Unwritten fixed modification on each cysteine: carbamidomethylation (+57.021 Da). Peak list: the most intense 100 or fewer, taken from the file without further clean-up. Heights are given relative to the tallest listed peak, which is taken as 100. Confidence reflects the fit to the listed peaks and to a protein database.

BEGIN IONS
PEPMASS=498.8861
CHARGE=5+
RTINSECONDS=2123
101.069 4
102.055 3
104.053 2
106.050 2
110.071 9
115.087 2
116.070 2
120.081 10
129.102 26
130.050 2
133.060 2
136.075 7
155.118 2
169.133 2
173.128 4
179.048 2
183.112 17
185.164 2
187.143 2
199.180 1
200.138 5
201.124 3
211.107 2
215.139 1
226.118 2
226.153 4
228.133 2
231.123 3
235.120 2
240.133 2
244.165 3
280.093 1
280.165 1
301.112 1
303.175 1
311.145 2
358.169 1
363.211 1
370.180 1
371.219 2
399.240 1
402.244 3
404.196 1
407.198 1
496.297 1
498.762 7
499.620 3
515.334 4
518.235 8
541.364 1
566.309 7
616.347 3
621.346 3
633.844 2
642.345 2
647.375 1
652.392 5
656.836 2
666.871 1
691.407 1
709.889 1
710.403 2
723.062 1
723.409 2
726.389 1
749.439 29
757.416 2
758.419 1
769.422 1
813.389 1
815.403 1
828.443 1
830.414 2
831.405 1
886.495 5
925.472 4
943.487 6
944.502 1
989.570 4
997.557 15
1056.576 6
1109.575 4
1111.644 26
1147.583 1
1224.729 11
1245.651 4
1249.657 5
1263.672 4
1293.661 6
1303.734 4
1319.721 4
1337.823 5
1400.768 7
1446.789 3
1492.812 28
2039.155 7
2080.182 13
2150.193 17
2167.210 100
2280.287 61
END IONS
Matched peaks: 101.069 [immonium Q] | 102.055 [immonium E] | 110.071 [immonium H] | 130.050 [y_1-NH3] | 173.128 [int. LS-CO] | 183.112 [a_2] | 201.124 [int. LS] | 211.107 [b_2] | 226.153 [int. PK] | 235.120 [int. HP] | 303.175 [y_2] | 363.211 [int. PKH] | 371.219 [y_9(3+)] | 402.244 [y_3] | 515.334 [y_4] | 633.844 [b_11(2+)] | 652.392 [y_5] | 710.403 [int. PKHPHL] | 749.439 [y_6] | 886.495 [y_7] | 997.557 [y_8-NH3] | 1111.644 [y_9] | 1224.729 [y_10] | 1249.657 [b_11-NH3] | 1337.823 [y_11] | 2080.182 [y_17] | 2150.193 [y_18-NH3] | 2167.210 [y_18] | 2280.287 [y_19]
Candidate: [Gln->pyro-Glu]-QVLSTRNENKLLPKHPHLVRQ
Est. probability: 0.99
Alternatives: none
Modifications: cyclisation to pyroglutamate on the N-terminus
Elemental formula: C110H184N36O30
Theoretical neutral mass: 2489.3979 Da
Error: -1.5 ppm
Protein match: Desmoglein-2 (DSG2, Q14126)
Residues: 27-47
Organism: Homo sapiens
Neutral mass: 2489.394 Da
Stretches of unproven order: Q1-V2, T5-K10, P13-K14, R20-Q21

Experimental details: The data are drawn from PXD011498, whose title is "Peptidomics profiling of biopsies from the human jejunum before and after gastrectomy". This sample is of Homo sapiens origin. The sample: material: jejunum biopsy tissue; extract: peptides, guanidine HCl homogenate, acetonitrile precipitation, HLB solid phase extraction, reduced and alkylated. No protease was added before measurement. Spectra were acquired on Q Exactive.